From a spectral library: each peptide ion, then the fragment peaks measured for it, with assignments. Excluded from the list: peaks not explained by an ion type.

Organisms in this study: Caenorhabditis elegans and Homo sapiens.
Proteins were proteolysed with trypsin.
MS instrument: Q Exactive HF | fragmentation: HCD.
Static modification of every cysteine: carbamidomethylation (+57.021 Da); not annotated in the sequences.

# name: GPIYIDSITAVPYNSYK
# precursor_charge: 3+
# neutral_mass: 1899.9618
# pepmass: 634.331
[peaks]
• 136.076 : 456 (Y immonium)
• 147.113 : 270 (y1)
• 155.081 : 312 (b2)
• 240.171 : 78 (a3)
• 268.166 : 155 (b3)
• 310.176 : 89 (y2)
• 374.209 : 76 (PIY internal)
• 375.165 : 169 (PYN internal)
• 386.187 : 261 (y6 2+)
• 397.209 : 149 (y3)
• 403.233 : 86 (a4)
• 431.228 : 84 (b4)
• 462.196 : 173 (PYNS internal)
• 511.251 : 193 (y4)
• 544.314 : 102 (b5)
• 602.320 : 73 (PIYID internal)
• 674.309 : 187 (y5)
• 746.374 : 145 (b7)
• 753.360 : 87 (y6-H2O)
• 771.369 : 1000 (y6)
• 870.431 : 108 (y7)
• 942.490 : 89 (b9-H2O)
• 1042.521 : 83 (y9)
//
ID confidence: near certain

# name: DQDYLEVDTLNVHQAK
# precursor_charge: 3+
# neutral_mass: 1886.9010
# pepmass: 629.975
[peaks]
• 130.087 : 256 (y1-NH3)
• 136.076 : 855 (Y immonium)
• 147.113 : 546 (y1)
• 201.123 : 484 (y2-NH3)
• 216.098 : 137 (a2)
• 226.082 : 280 (b2-H2O)
• 227.066 : 570 (b2-NH3)
• 244.093 : 1000 (b2)
• 328.197 : 181 (y3-H2O)
• 329.182 : 264 (y3-NH3)
• 342.093 : 581 (b3-NH3)
• 342.203 : 352 (LEV internal)
• 346.210 : 273 (y3)
• 359.120 : 716 (b3)
• 392.183 : 301 (DYL internal)
• 455.758 : 153 (y8 2+)
• 479.238 : 137 (NVHQ internal)
• 483.268 : 806 (y4)
• 513.272 : 174 (y9 2+)
• 562.804 : 156 (y10 2+)
• 582.336 : 240 (y5)
• 696.381 : 562 (y6)
• 910.508 : 284 (y8)
• 1007.530 : 137 (y9-H2O)
• 1008.508 : 152 (y9-NH3)
• 1025.538 : 629 (y9)
• 1124.609 : 375 (y10)
• 1253.647 : 223 (y11)
//
ID confidence: near certain

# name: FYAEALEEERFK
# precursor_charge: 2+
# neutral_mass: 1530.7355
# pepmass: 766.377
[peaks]
• 120.081 : 722 (F immonium)
• 129.102 : 778 (y1-H2O)
• 130.087 : 518 (y1-NH3)
• 136.076 : 1000 (Y immonium)
• 147.113 : 954 (y1)
• 272.124 : 671 (AEA internal)
• 283.144 : 911 (a2)
• 311.139 : 513 (b2)
• 382.175 : 202 (b3)
• 708.368 : 206 (y5)
• 819.396 : 118 (y6-H2O)
• 837.401 : 217 (y6)
• 950.484 : 210 (y7)
• 1021.536 : 322 (y8)
• 1150.554 : 190 (y9)
• 1221.614 : 411 (y10)
//
ID confidence: near certain

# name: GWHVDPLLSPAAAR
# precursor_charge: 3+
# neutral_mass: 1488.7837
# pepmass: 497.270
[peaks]
• 110.072 : 320 (H immonium)
• 112.088 : 47 (R-NH3 immonium)
• 141.102 : 180 (PA-CO internal)
• 157.097 : 73 (SP-CO internal)
• 158.093 : 96 (y1-NH3)
• 159.092 : 59 (W immonium)
• 167.081 : 56 (SP-H2O internal)
• 169.098 : 131 (PA internal)
• 175.119 : 422 (y1)
• 183.149 : 207 (PL-CO internal)
• 185.092 : 84 (SP internal)
• 209.139 : 48 (HV-CO internal)
• 211.144 : 89 (PL internal)
• 213.087 : 73 (DP internal)
• 229.132 : 81 (y2-NH3)
• 237.135 : 65 (HV internal)
• 240.134 : 110 (PAA internal)
• 243.145 : 689 (y5 2+)
• 246.157 : 63 (y2)
• 256.130 : 56 (SPA internal)
• 286.662 : 103 (y6 2+)
• 300.166 : 60 (y3-NH3)
• 311.172 : 51 (PAAA internal)
• 317.194 : 200 (y3)
• 327.169 : 56 (SPAA internal)
• 346.662 : 138 (b6 2+)
• 352.162 : 225 (HVD internal)
• 363.154 : 71 (b3-H2O)
• 381.168 : 304 (b3)
• 388.230 : 446 (y4)
• 468.257 : 63 (y5-NH3)
• 480.239 : 118 (b4)
• 485.283 : 1000 (y5)
• 572.316 : 696 (y6)
• 577.254 : 93 (b5-H2O)
• 595.261 : 344 (b5)
• 667.392 : 60 (y7-H2O)
• 685.399 : 265 (y7)
• 692.317 : 120 (b6)
• 777.406 : 66 (a7)
• 805.403 : 246 (b7)
//
ID confidence: near certain

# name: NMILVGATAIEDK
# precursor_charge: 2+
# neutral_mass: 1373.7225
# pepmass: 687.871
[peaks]
• 102.055 : 98 (E immonium)
• 104.053 : 70 (M immonium)
• 129.102 : 243 (y1-H2O)
• 130.087 : 149 (y1-NH3)
• 147.113 : 270 (y1)
• 212.103 : 56 (GAT-H2O internal)
• 218.096 : 767 (a2)
• 228.135 : 80 (VGA internal)
• 229.065 : 46 (b2-NH3)
• 230.115 : 62 (GAT internal)
• 244.131 : 47 (y2-H2O)
• 246.091 : 1000 (b2)
• 262.141 : 142 (y2)
• 301.151 : 153 (GATA internal)
• 331.180 : 73 (a3)
• 342.148 : 95 (b3-NH3)
• 359.174 : 838 (b3)
• 373.172 : 125 (y3-H2O)
• 391.182 : 158 (y3)
• 472.259 : 117 (b4)
• 504.271 : 136 (y4)
• 575.304 : 96 (y5)
• 676.349 : 111 (y6)
• 747.388 : 73 (y7)
• 786.396 : 45 (y8-H2O)
• 804.412 : 459 (y8)
• 903.483 : 298 (y9)
• 1016.563 : 293 (y10)
//
ID confidence: near certain